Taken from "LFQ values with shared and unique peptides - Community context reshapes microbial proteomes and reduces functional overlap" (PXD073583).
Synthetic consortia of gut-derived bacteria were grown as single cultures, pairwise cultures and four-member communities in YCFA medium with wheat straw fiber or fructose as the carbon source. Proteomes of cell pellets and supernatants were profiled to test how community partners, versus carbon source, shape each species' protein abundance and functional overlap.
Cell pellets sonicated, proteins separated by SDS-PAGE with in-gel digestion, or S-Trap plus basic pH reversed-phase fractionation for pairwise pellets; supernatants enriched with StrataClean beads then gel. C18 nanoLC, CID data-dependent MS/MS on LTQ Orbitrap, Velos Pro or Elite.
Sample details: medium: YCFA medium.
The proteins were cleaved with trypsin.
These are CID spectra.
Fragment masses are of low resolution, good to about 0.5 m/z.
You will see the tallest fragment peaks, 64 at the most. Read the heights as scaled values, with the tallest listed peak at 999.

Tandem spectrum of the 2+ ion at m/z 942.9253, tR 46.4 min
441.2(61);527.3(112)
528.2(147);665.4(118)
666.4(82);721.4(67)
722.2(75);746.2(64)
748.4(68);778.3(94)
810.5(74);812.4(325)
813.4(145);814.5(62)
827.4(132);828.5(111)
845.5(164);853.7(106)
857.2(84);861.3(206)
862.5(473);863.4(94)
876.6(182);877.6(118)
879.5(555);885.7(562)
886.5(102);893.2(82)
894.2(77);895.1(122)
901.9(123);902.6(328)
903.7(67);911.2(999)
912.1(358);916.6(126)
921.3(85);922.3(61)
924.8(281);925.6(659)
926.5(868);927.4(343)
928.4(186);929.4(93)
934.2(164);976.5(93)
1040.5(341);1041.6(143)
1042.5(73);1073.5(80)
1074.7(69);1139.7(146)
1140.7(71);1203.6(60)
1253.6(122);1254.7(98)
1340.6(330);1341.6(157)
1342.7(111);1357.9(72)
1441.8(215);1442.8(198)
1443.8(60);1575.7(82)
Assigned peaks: 441.2 y3, 528.2 y4, 665.4 y5, 812.4 y6, 1040.5 y8, 1139.7 y9, 1253.6 y10, 1340.6 y11, 1441.8 y12, 721.4 y12++, 857.2 y15++, 885.7 y16++, 845.5 b9, 1073.5 b11, 1357.9 b13, 1575.7 b15, 876.6 y16-H2O++, 527.3 b6-H2O, 827.4 b9-H2O, 1203.6 b12-NH3, 934.2 p-H2O++, 813.4 y6 iso1, 1041.6 y8 iso1, 1074.7 b11 iso1, 1140.7 y9 iso1, 1254.7 y10 iso1, 1341.6 y11 iso1, 1442.8 y12 iso1
Best match: DGGTLTSNVIDM[Oxidation]HSMYK
Confidence in the match: 0.98
Alternatives: none
Mods: oxidation on M12; Calculated monoisotopic mass: 1883.8393 Da; Precursor mass error: -1.8 ppm; Matched intensity: 37%; Bond coverage: 12 of 16; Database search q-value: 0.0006; Measured neutral mass: 1883.836 Da; Stretches of unproven order: G3-L5, I10-D11, Y16-K17